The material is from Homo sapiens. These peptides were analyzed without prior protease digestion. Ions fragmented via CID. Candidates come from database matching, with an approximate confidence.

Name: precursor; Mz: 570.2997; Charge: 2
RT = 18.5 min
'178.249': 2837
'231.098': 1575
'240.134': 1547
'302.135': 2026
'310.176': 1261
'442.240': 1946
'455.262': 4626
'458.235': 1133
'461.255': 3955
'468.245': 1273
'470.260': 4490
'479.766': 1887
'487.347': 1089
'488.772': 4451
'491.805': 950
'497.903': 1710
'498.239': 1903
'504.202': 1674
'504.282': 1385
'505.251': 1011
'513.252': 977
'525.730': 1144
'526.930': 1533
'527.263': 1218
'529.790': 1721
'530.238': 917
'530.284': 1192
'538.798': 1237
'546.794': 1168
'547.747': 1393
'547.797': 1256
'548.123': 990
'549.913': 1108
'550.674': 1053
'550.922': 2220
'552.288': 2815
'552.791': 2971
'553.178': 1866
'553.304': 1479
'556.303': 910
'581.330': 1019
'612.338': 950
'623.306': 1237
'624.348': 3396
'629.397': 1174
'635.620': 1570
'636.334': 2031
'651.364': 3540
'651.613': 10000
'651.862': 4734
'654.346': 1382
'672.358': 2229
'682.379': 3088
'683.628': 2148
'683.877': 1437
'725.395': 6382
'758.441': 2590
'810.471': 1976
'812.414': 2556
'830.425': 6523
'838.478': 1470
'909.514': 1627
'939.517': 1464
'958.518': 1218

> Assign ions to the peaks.
310.176 -> y2 +KY, 468.245 -> y4 +SA, 581.330 -> y5 +I, 682.379 -> y6 +T, 810.471 -> y7 +K, 939.517 -> y8 +E, 470.260 -> y8^2+, 672.358 -> b6, 830.425 -> b8 +SA, 958.518 -> b9 +K, 479.766 -> b9^2+, 461.255 -> y8-H2O^2+, 654.346 -> b6-H2O, 812.414 -> b8-H2O, 302.135 -> a3

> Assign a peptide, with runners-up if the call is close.
AEEKTISAKY (99%)

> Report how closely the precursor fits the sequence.
-1.9 ppm, based on a calculated m/z of 570.3008.